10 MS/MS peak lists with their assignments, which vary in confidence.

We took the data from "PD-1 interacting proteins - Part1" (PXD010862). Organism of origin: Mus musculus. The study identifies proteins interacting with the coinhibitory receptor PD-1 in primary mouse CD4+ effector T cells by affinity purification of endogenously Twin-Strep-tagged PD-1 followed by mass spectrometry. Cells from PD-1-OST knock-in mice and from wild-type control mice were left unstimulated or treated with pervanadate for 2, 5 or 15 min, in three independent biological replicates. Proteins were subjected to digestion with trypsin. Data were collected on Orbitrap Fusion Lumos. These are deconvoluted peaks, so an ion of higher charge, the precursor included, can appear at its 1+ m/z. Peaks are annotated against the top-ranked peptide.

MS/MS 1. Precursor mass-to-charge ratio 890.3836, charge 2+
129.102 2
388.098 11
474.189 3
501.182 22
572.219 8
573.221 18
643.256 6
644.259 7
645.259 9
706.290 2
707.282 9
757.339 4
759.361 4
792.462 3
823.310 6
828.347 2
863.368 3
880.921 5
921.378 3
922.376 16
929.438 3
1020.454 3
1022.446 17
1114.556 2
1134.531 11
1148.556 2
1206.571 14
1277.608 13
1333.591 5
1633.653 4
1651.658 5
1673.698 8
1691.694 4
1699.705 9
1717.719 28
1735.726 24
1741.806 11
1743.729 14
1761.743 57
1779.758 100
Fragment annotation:
129.102 y1-18
792.462 y7
1333.591 y12
1633.653 b15
1779.758 prec
Top candidate: ETTDTDTADQVIASFK with a calcium ion in place of two protons (+37.947 Da); the site is not settled
P(correct): 40%

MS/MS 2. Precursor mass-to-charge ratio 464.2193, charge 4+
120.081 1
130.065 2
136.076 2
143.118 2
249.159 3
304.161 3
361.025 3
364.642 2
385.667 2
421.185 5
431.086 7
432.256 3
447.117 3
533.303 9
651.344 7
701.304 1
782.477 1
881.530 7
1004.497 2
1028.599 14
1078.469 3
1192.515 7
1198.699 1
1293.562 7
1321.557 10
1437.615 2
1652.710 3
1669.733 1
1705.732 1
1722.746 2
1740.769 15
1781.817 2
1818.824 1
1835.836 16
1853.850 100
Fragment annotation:
304.161 y2
432.256 y3
533.303 y4
1004.497 y8
1078.469 b9
1192.515 b10
1293.562 a11
1321.557 b11
1652.710 y13-17
1669.733 y13
1722.746 y14-18
1740.769 y14
1853.850 prec
Top candidate: IAQLEEQLDNETKER + a calcium ion in place of two protons (+37.947 Da) (site open)
P(correct): 90%

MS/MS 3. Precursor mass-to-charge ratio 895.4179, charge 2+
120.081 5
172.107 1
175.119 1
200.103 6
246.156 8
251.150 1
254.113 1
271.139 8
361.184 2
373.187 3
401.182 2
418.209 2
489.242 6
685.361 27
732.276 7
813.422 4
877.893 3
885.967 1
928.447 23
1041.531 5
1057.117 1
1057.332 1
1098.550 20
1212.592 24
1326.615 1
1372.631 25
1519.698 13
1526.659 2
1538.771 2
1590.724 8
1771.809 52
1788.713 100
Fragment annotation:
120.081 Imm-F
172.107 a2
175.119 y1
200.103 b2
246.156 y2
254.113 b3-17
271.139 b3
361.184 y3
401.182 b4-17
418.209 b4
489.242 y4
685.361 y6
732.276 b7-17
813.422 y7
928.447 y8
1041.531 y9
1098.550 y10
1212.592 y11
1372.631 y12
1519.698 y13
1526.659 b14-18
1590.724 y14
Top candidate: QAAFC[Carbamidomethyl]NGLS[Formyl]QPVQDAR
P(correct): 90%

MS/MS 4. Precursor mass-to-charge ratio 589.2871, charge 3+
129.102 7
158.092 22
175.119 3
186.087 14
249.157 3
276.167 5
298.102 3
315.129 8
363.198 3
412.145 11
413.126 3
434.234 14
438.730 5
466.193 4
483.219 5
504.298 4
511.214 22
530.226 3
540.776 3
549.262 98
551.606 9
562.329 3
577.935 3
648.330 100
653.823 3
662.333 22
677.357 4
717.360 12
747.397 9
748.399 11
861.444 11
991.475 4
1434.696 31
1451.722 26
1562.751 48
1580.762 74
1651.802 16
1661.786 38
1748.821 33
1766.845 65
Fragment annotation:
158.092 a2
175.119 y1
186.087 b2
276.167 y2
298.102 b3-17
315.129 b3
363.198 y3
434.234 y4
438.730 y8^2
562.329 y5
653.823 y11-17^2
662.333 y11^2
677.357 y6
717.360 y12-18^2
748.399 y7
991.475 y9
1434.696 y12-17
1451.722 y12
1562.751 y13-18
1580.762 y13
1651.802 y14
Top candidate: NAEQFK[Carbamidomethyl]DQADKASTR
P(correct): 70%

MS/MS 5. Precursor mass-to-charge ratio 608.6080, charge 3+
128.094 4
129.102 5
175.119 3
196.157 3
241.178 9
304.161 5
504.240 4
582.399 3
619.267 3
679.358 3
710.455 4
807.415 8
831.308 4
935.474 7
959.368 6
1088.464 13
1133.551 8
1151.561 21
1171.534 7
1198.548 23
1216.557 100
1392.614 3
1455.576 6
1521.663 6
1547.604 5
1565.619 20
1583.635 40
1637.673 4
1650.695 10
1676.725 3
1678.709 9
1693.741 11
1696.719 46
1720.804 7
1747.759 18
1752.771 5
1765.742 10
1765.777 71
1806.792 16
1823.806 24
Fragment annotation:
175.119 y1
304.161 y2
504.240 y4
582.399 b5
619.267 y5
710.455 b6
1823.806 prec
Top candidate: KIQVLQQQADDAEER with an iron(III) ion in place of three protons (+52.911 Da); the site is not settled
P(correct): 40%

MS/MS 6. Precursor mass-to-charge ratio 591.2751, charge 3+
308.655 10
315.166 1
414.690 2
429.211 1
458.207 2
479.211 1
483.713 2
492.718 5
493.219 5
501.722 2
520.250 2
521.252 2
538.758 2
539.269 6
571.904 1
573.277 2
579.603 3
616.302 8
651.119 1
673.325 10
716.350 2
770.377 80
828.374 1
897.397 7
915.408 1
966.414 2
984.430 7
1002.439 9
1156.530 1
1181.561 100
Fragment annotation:
308.655 y6^2
414.690 b7^2
429.211 y9^2
458.207 b8^2
492.718 b9-18^2
493.219 b9-18^2+i
501.722 b9^2
616.302 y6
673.325 y7
770.377 y8
828.374 b7
897.397 b8-18
915.408 b8
984.430 b9-18
1002.439 b9
Top candidate: GPHH[Carbamidomethyl]LDNSSPGPGSEAR
P(correct): 15%
Next best: GPH[Carbamidomethyl]HLDNSSPGPGSEAR - 15%; [Carbamidomethyl]-GPHHLDNSSPGPGSEAR - 5%

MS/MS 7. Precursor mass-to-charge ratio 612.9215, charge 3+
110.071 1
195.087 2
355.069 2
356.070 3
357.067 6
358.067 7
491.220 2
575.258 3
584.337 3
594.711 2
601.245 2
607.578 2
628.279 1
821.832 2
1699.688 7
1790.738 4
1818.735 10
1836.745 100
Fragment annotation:
110.071 Imm-H
195.087 b2
491.220 y5
628.279 y6
821.832 y17^2
1699.688 y18
1836.745 prec
Top candidate: HGSSSGSSSSYGQHGS[Formyl]GSR
P(correct): 20%
Next best: HGSSSGSSSSYGQHGSGS[Formyl]R - 20%

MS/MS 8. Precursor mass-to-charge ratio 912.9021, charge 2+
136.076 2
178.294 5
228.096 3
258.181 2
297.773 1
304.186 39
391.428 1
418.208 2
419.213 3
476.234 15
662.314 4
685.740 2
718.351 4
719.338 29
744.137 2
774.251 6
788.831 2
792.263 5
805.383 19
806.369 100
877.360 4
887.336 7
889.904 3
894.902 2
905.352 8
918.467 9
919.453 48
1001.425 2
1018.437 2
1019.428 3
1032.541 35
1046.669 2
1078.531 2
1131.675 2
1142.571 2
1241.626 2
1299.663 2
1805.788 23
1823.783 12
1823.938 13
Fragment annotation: no assignments
Top candidate: unknown

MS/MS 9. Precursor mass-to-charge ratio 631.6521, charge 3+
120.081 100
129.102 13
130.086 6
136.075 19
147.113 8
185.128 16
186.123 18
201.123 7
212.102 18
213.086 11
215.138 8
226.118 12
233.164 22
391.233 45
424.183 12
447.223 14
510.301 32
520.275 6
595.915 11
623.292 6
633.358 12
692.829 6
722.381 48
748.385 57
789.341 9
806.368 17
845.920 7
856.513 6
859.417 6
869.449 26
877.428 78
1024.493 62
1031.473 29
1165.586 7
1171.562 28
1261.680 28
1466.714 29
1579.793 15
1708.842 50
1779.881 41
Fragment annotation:
120.081 Imm-F
129.102 y1-18
130.086 y1-17
147.113 y1
186.123 b1
212.102 internal PN
213.086 internal PD
391.233 y3
424.183 internal FFE
510.301 b4
520.275 y4
633.358 y5
722.381 b6
748.385 y6
859.417 y7-18
869.449 b7
877.428 y7
1024.493 y8
1171.562 y9
Top candidate: [Carbamidomethyl]-KIPNPDFFEDLEPFK
P(correct): 70%
Next best: K[Carbamidomethyl]IPNPDFFEDLEPFK - 20%

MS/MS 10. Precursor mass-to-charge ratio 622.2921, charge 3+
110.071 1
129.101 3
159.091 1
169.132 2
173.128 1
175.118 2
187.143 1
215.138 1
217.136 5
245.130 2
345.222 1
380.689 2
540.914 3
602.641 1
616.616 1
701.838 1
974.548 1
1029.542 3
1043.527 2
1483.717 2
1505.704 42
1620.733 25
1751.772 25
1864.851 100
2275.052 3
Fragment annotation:
110.071 Imm-H
175.118 y1
217.136 a2
245.130 b2
345.222 y3
380.689 y6^2
540.914 y14^3
616.616 prec-17^3
1483.717 y13
1620.733 y14
1751.772 y15
1864.851 prec
Top candidate: IMDPNIVGNEHYDVAR + a sodium ion in place of a proton (+21.982 Da) (site open)
P(correct): 40%